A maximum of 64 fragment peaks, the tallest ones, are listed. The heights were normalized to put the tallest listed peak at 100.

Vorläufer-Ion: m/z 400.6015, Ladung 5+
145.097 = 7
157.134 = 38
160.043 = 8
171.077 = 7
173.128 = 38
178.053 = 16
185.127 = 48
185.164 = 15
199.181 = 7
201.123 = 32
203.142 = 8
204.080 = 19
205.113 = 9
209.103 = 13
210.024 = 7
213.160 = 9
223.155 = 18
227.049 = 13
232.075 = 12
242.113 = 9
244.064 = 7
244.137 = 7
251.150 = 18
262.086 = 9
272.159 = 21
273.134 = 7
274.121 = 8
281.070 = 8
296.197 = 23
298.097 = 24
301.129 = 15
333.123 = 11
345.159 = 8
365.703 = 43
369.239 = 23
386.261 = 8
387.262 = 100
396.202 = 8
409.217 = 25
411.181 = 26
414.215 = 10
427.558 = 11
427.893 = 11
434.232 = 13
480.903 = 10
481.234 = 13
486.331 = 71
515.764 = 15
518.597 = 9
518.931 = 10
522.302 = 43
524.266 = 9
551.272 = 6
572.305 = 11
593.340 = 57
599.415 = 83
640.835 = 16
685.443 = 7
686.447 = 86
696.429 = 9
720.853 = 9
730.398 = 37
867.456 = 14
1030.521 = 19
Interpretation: TC[+57.0215]AILC[+57.0215]HIYHHALHSR[+10.0083]
Estimated probability: 99%
Modified residues: carbamidomethylation on C2, carbamidomethylation on C6 and a heavy SILAC label on R16
Calculated mass: 1997.9704 Da
Neutral mass: 1997.971 Da
Explained peaks:
145.097 = 7 = none
157.134 = 38 = none
160.043 = 8 = none
171.077 = 7 = none
173.128 = 38 = none
178.053 = 16 = none
185.127 = 48 = y1
185.164 = 15 = none
199.181 = 7 = none
201.123 = 32 = none
203.142 = 8 = none
204.080 = 19 = none
205.113 = 9 = y3++
209.103 = 13 = none
210.024 = 7 = none
213.160 = 9 = none
223.155 = 18 = none
227.049 = 13 = none
232.075 = 12 = none
242.113 = 9 = none
244.064 = 7 = none
244.137 = 7 = y6+++
251.150 = 18 = none
262.086 = 9 = b2
272.159 = 21 = y2
273.134 = 7 = none
274.121 = 8 = none
281.070 = 8 = none
296.197 = 23 = none
298.097 = 24 = none
301.129 = 15 = none
333.123 = 11 = b3
345.159 = 8 = internal-C[+57.0215]AI
365.703 = 43 = y6++
369.239 = 23 = none
386.261 = 8 = none
387.262 = 100 = none
396.202 = 8 = none
409.217 = 25 = y3
411.181 = 26 = internal-LC[+57.0215]H
414.215 = 10 = internal-HIY
427.558 = 11 = y10+++
427.893 = 11 = y10+++ isotope
434.232 = 13 = y7++
480.903 = 10 = y11+++
481.234 = 13 = y11+++ isotope
486.331 = 71 = none
515.764 = 15 = y8++
518.597 = 9 = y12+++
518.931 = 10 = y12+++ isotope
522.302 = 43 = y4
524.266 = 9 = internal-ILC[+57.0215]H
551.272 = 6 = internal-HIYH
572.305 = 11 = y9++
593.340 = 57 = y5
599.415 = 83 = none
640.835 = 16 = y10++
685.443 = 7 = none
686.447 = 86 = none
696.429 = 9 = none
720.853 = 9 = y11++
730.398 = 37 = y6
867.456 = 14 = y7
1030.521 = 19 = y8

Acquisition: The sample originates from Homo sapiens. Sample details: strain: HEK293; material: cells; extract: streptavidin pulldown; silac mix: light naive cells vs heavy SBP-tagged eIF4A1-expressing cells. Digest: trypsin. Instrument: Q Exactive.